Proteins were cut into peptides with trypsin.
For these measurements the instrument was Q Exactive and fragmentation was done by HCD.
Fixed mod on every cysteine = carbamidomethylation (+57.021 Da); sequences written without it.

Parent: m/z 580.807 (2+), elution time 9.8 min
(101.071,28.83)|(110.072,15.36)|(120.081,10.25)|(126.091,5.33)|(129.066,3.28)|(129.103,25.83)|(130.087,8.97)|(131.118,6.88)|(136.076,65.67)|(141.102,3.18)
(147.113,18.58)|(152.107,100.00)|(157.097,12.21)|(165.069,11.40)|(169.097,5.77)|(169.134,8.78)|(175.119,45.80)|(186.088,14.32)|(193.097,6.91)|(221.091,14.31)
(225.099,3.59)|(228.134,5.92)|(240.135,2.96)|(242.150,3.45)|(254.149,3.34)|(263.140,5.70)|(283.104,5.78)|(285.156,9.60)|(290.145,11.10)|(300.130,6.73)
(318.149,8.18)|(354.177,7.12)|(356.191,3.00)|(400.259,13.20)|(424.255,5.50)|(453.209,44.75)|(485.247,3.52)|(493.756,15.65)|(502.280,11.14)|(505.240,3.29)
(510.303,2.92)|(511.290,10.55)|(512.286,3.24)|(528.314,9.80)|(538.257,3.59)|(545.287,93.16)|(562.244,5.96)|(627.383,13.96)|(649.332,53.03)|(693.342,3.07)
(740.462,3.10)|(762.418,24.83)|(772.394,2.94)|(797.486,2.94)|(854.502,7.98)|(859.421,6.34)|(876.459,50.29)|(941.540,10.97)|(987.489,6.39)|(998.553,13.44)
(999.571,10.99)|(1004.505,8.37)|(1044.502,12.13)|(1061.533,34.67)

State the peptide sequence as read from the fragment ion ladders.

The precursor at m/z 580.807, charge 2+, has a neutral mass of 1159.599 Da.

y series, reading in from the C-terminus, initial value water plus a proton (19.018):
y1 175.119: +156.101 = R
y2 290.145: +115.026 = D
y3 453.209: +163.064 = Y
y 649.332: +196.123 = possibly P + V
y 762.418: +113.086 = L/I
y 876.459: +114.041 = N
y 1004.505: +128.046 = Q
y 1061.533: +57.028 = G
Spacing between the final y ion and MH+: 99.07 = V

The b series is read from the N-terminus and starts from a proton (1.007):
b 157.097: +156.090 = possibly R, or G + V
b 285.156: +128.059 = Q
b 512.286: +227.130 = possibly A + R, or L/I + N, or Q + V

Sequence with mass gaps: VGQNL<gap 196.123>YDR. Leu and Ile weigh the same, so both are written L.

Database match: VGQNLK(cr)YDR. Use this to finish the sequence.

- K(cr): calculated 196.121, observed 196.123
The peptide's calculated mass is 1159.599 Da.

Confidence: very strong, 99%
Annotated peaks:
ion	m/z
y1	175.12
y2	290.15
y3	453.21
y4	649.33
y5	762.42
y6	876.46
y7	1004.51
y8	1061.53
b2	157.10
b3	285.16
b5	512.29
b8++	493.76
y6-NH3	859.42
y7-NH3	987.49
y8-NH3	1044.50
b8-NH3++	485.25
a2	129.10
GQ internal	186.09
NL internal	228.13
GQN internal	300.13
QNL internal	356.19
NLK(cr) internal	424.26
Imm-Q	101.07
Imm-Y	136.08